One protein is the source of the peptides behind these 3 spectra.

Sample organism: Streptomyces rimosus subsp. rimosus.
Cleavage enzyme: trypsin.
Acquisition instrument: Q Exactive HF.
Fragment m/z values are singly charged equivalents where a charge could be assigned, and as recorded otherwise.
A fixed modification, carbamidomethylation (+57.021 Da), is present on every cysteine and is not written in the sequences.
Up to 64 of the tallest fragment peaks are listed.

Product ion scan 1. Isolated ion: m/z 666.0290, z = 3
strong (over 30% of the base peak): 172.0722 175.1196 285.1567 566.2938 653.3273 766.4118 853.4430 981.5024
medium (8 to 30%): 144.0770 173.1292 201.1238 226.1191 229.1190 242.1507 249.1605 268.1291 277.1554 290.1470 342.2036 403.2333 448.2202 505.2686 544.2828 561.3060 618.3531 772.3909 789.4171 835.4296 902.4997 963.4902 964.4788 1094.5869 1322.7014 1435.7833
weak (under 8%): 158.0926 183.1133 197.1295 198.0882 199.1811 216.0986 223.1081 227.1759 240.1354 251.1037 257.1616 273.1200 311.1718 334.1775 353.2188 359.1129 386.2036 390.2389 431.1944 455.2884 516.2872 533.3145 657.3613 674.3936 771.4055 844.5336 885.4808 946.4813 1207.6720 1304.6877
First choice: NGIYIIDLLQSLSYIDR (confident, 99%)
Peaks accounted for: 653.3273 [y5+] | 853.4430 [y7+] | 981.5024 [y8+] | 285.1567 [b3+] | 172.0722 [b2+] | 175.1196 [y1+] | 766.4118 [y6+] | 566.2938 [y4+] | 342.2036 [int IID] | 249.1605 [int IY-CO] | 964.4788 [y8-NH3+] | 1094.5869 [y9+] | 963.4902 [y8-H2O+] | 277.1554 [int IY] | 789.4171 [b7+] | 505.2686 [int YIID] | 448.2202 [b4+] | 561.3060 [b5+] | 229.1190 [int ID] | 403.2333 [y3+] | 1322.7014 [y11+] | 201.1238 [int SL] | 544.2828 [b5-NH3+] | 835.4296 [y7-H2O+] | 290.1470 [y2+] | 772.3909 [b7-NH3+] | 902.4997 [b8+] | 268.1291 [b3-NH3+] | 173.1292 [int SL-CO] | 242.1507 [int LQ] | 1435.7833 [y12+] | 144.0770 [a2+] | 273.1200 [y2-NH3+] | 431.1944 [b4-NH3+] | 257.1616 [a3+] | 455.2884 [int IIDL] | 386.2036 [y3-NH3+] | 251.1037 [int SY] | 1207.6720 [y10+] | 198.0882 [int QS-H2O] | 199.1811 [int II-CO] | 227.1759 [int II] | 223.1081 [int SY-CO] | 390.2389 [int IYI] | 885.4808 [b8-NH3+] | 158.0926 [y1-NH3+] | 771.4055 [b7-H2O+] | 674.3936 [b6+] | 1304.6877 [y11-H2O+] | 183.1133 [int SL-H2O] | 657.3613 [b6-NH3+] | 334.1775 [int GIY] | 216.0986 [int QS]

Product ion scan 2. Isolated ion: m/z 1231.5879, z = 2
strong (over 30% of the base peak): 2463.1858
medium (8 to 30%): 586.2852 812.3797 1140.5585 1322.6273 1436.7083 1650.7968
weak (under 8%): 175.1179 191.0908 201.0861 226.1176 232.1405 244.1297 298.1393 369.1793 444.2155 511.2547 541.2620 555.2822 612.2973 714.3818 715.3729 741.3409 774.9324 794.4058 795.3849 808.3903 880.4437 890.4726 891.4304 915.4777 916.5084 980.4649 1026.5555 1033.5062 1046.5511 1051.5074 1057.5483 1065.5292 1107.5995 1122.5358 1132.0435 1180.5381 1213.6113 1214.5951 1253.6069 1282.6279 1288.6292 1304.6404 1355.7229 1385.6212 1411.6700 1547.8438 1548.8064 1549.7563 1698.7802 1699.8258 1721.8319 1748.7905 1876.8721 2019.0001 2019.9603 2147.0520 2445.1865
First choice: AEDKPAEAPAAEAAPEAEKPAAEQA (confident, 99%)
Peaks accounted for: 1650.7968 [y17+] | 1140.5585 [y11+] | 586.2852 [y6+] | 812.3797 [b8+] | 1322.6273 [b14+] | 1721.8319 [y18+] | 369.1793 [int PAEA] | 1876.8721 [b19+] | 2019.0001 [y21+] | 2147.0520 [y22+] | 741.3409 [b7+] | 1051.5074 [b11+] | 444.2155 [b4+] | 612.2973 [b6+] | 714.3818 [y7+] | 298.1393 [int PAE] | 1748.7905 [b18+] | 980.4649 [b10+] | 891.4304 [b9-H2O+] | 1065.5292 [y22-NH3++] | 1122.5358 [y11-H2O+] | 541.2620 [b5+] | 1180.5381 [b12+] | 1411.6700 [y14+] | 1033.5062 [b11-H2O+] | 201.0861 [b2+] | 1282.6279 [y13+] | 511.2547 [int PAAEAA]

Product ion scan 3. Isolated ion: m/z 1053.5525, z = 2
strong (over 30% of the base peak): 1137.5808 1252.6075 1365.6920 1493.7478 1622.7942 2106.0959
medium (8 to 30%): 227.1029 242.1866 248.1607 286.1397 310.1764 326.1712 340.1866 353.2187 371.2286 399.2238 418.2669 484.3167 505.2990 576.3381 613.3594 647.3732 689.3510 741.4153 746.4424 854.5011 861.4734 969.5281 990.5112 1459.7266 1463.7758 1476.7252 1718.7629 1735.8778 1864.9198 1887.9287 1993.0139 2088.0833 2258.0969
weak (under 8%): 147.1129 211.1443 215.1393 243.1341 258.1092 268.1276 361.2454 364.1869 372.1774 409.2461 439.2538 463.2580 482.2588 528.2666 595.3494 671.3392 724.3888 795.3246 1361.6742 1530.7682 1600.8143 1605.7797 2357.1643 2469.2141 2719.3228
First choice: LKELEQIDFEDVAASGLTK (confident, 99%)
Peaks accounted for: 2106.0959 [parent+] | 1252.6075 [y12+] | 1365.6920 [y13+] | 1622.7942 [y15+] | 1493.7478 [y14+] | 1137.5808 [y11+] | 371.2286 [b3+] | 505.2990 [y5+] | 647.3732 [y7+] | 576.3381 [y6+] | 242.1866 [b2+] | 854.5011 [b7+] | 746.4424 [y8+] | 1735.8778 [y16+] | 1864.9198 [y17+] | 990.5112 [y10+] | 248.1607 [y2+] | 1476.7252 [y14-NH3+] | 741.4153 [b6+] | 418.2669 [y4+] | 861.4734 [y9+] | 969.5281 [b8+] | 613.3594 [b5+] | 1993.0139 [y18+] | 286.1397 [int DVA] | 484.3167 [b4+] | 353.2187 [b3-H2O+] | 1459.7266 [b12+] | 147.1129 [y1+] | 724.3888 [b6-NH3+] | 1530.7682 [b13+] | 595.3494 [b5-H2O+] | 243.1341 [int EL] | 361.2454 [y3+] | 372.1774 [int ELE] | 215.1393 [int LT] | 1605.7797 [y15-NH3+] | 258.1092 [int EQ]

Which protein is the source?
Small ribosomal subunit protein uS2 (rpsB, A0ABY3Z2H7).

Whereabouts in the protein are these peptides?
NGIYIIDLLQSLSYIDR (36-52), LKELEQIDFEDVAASGLTK (114-132), AEDKPAEAPAAEAAPEAEKPAAEQA (269-293).

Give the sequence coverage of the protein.
The sequence coverage is 61 of 293 residues, equal to 21%.